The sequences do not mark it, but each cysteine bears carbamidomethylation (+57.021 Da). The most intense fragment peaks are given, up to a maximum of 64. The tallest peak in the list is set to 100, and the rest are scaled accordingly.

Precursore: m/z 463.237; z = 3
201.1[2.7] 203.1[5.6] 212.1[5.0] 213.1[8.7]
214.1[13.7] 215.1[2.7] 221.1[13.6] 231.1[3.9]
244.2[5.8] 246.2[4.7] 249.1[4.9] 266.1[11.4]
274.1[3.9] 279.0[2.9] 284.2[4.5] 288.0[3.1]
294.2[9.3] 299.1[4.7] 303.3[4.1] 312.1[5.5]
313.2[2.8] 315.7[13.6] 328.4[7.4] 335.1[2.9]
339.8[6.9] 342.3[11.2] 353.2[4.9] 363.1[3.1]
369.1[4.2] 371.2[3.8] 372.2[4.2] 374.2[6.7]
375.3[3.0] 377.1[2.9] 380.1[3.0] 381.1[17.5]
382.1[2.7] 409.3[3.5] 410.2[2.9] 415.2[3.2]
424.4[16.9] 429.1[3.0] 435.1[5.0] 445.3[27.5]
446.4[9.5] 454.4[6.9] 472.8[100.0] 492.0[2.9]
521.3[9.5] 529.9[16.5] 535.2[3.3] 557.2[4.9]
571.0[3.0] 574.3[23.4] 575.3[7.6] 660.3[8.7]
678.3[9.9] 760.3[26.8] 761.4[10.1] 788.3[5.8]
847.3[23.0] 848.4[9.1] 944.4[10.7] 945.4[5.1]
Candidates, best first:
  ETVNPSWEAAKR, 0.99
Modifications: none | Calculated monoisotopic mass: 1386.6892 Da | Backbone bonds with an ion: 9 of 11 | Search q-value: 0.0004 | From protein: Pyrrolidone-carboxylate peptidase (pcp, P28618) | Position in protein: 16-27 | Precursor neutral mass: 1386.689 Da
Labelled peaks:
303.3	y2
374.2	y3
445.3	y4
574.3	y5
760.3	y6
847.3	y7
424.4	y7^2
944.4	y8
472.8	y8^2
315.7	y8^3
529.9	y9^2
231.1	b2
557.2	y5-NH3
213.1	b2-H2O
312.1	b3-H2O
203.1	a2
446.4	y4 iso1
575.3	y5 iso1
761.4	y6 iso1
848.4	y7 iso1
945.4	y8 iso1

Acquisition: Sample species: Bacillus subtilis subsp. subtilis NCIB 3610 = ATCC 6051 = DSM 10. For digestion, trypsin was used. Spectra were acquired by HCD fragmentation. Fragment tolerance: 0.5 m/z.